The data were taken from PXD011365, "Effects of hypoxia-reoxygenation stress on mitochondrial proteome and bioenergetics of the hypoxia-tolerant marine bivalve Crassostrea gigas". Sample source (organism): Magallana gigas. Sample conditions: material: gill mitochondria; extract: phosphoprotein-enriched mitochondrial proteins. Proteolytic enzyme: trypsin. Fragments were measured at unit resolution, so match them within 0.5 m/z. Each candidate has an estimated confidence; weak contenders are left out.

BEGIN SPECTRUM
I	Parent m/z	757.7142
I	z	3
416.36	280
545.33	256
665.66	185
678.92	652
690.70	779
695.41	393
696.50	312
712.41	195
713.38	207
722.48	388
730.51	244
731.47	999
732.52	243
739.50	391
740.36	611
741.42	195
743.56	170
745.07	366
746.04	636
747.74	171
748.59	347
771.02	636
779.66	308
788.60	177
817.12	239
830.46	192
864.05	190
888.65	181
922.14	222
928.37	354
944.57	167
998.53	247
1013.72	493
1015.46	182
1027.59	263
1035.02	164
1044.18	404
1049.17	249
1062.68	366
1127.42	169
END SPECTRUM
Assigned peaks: y4 at 416.36, y5 at 545.33, y6 at 731.47, y7 at 830.46, y8 at 944.57, y19^2 at 1044.18, b10 at 998.53, b11 at 1127.42, b15^2 at 771.02, b16^2 at 864.05, b17^2 at 928.37, b19^2 at 1013.72, b20^2 at 1049.17, y6-H2O at 713.38, y17-H2O^2 at 922.14, y19-H2O^2 at 1035.02, b14-H2O^2 at 712.41, y6 iso1 at 732.52
Proposed peptide: ALPEASDNVTEISNVWEGLAR (0.90)
Formula: C98H155N27O35
Calculated monoisotopic mass: 2270.1179 Da
Mass error: +1.3 ppm
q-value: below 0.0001